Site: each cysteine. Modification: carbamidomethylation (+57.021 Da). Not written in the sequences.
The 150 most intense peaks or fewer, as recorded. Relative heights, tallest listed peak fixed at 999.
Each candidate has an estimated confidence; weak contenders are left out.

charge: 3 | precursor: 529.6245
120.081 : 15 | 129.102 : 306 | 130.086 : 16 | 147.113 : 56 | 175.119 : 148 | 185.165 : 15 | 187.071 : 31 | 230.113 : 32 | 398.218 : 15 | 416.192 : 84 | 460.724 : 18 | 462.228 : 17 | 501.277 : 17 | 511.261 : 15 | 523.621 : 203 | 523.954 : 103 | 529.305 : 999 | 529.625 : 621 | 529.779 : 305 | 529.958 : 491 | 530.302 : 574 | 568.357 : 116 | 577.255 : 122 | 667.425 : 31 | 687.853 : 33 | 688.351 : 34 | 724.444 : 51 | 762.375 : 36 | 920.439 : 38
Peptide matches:
  LRVGAAVGTGKDTGER (prob. 90%)
PTMs: none
Formula: C65H115N23O23
Explained intensity: 45%
Bonds covered: 7 of 15
Measured neutral mass: 1585.852 Da
Ions assigned: 175.119 -> y1; 187.071 -> internal GE; 460.724 -> y9^2; 462.228 -> y4; 523.621 -> precursor-H2O^3; 523.954 -> precursor-H2O^3+i; 529.625 -> precursor^3; 529.958 -> precursor^3+i; 568.357 -> b6; 577.255 -> y5; 667.425 -> b7; 724.444 -> b8; 762.375 -> y7; 920.439 -> y9

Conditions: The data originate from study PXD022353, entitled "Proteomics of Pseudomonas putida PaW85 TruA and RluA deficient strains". The sample analysed here came from Pseudomonas putida KT2440. Sample details: strain: PaW85 (KT2440 isogenic); material: whole cells; genotype: wild type; medium: M9 glucose + casamino acids; time: mid-log phase. Proteins were cut into peptides with trypsin. Instrument of acquisition: LTQ Orbitrap XL.